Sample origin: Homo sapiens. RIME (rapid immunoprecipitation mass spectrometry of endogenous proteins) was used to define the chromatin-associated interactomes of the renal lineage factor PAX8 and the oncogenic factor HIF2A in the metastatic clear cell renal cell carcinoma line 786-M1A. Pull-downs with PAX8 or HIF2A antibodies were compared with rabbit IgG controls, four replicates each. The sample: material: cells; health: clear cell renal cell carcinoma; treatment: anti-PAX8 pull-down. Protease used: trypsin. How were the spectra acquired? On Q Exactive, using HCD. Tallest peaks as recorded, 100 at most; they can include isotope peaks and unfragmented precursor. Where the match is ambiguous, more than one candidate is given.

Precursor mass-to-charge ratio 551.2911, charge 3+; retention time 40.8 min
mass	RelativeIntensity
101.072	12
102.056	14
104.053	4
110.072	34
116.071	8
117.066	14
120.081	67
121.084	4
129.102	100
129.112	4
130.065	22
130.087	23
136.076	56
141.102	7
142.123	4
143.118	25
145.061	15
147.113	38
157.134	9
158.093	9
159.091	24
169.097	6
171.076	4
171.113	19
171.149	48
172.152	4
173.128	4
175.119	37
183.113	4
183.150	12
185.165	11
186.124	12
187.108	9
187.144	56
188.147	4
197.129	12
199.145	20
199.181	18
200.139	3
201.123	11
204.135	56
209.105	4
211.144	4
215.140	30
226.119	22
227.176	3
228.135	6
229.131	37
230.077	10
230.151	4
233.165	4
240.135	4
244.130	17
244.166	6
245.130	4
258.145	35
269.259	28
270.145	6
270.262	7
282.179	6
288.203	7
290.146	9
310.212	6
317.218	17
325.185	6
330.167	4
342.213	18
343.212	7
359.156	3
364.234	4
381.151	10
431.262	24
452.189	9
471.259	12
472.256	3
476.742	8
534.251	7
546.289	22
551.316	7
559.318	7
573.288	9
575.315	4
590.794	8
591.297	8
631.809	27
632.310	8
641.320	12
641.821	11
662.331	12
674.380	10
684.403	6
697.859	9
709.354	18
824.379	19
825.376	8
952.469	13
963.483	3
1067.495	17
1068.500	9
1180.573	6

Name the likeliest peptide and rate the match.
SGILTLDKDYN(deam)NIGK
Confidence: 95%

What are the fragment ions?
117.066 a(2), 129.102 y(1)-H2O, 130.087 y(1)-NH3, 136.076 Imm-Y, 145.061 b(2), 147.113 y(1), 186.124 y(2)-H2O, 187.108 y(2)-NH3, 204.135 y(2), 230.151 a(3), 240.135 b(3)-H2O, 258.145 b(3), 317.218 y(3), 330.167 int TLD, 359.156 int DKD, 431.262 y(4), 472.256 b(9)++, 476.742 y(8)++, 534.251 y(9)++, 546.289 y(5), 590.794 y(10)++, 591.297 y(10)++ M+1, 641.320 y(11)++, 641.821 y(11)++ M+1, 697.859 y(12)++, 709.354 y(6), 824.379 y(7), 825.376 y(7) M+1, 952.469 y(8), 1067.495 y(9), 1068.500 y(9) M+1, 1180.573 y(10)

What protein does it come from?
Protein strawberry notch homolog 1 (SBNO1, A3KN83), residues 1091 to 1105.

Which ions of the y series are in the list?
y1, y2, y3, y4, y5, y6, y7, y8, y9, y10, y11 and y12.

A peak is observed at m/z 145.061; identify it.
The peak at m/z 145.061 is b(2): the first 2 residues (SG), charge 1+.